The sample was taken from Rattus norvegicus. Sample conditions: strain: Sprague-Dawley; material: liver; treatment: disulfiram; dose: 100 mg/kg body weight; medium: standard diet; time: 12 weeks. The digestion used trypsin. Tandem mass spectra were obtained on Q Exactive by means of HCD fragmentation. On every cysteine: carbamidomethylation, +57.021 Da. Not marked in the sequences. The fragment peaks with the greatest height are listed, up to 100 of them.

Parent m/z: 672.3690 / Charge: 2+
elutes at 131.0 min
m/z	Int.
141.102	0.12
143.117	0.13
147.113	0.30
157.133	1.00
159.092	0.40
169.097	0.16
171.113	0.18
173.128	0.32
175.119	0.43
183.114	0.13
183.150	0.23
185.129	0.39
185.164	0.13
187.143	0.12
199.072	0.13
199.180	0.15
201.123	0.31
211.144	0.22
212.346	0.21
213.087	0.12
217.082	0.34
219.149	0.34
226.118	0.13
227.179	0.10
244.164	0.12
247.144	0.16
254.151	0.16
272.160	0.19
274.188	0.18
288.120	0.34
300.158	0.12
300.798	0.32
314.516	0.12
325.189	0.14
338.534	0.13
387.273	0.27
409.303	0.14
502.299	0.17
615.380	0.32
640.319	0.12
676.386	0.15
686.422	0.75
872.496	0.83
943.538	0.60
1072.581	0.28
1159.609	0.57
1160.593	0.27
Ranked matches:
* ALSEAWALDLVR: 99%
PTMs: none
Precursor mass error: -0.8 ppm
Share of listed intensity explained: 67%
Bond coverage: 10 of 11
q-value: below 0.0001
Protein's organism: Rattus norvegicus
Annotated peaks: 157.133 (a2), 159.092 (immonium W), 173.128 (LS-CO internal), 175.119 (y1), 183.114 (LS-H2O internal), 185.129 (b2), 199.072 (SE-H2O internal), 201.123 (LS internal), 217.082 (SE internal), 244.164 (a3), 254.151 (b3-H2O), 272.160 (b3), 274.188 (y2), 288.120 (SEA internal), 300.158 (ALD internal), 387.273 (y3), 502.299 (y4), 615.380 (y5), 640.319 (b6-H2O), 686.422 (y6), 872.496 (y7), 943.538 (y8), 1072.581 (y9), 1159.609 (y10)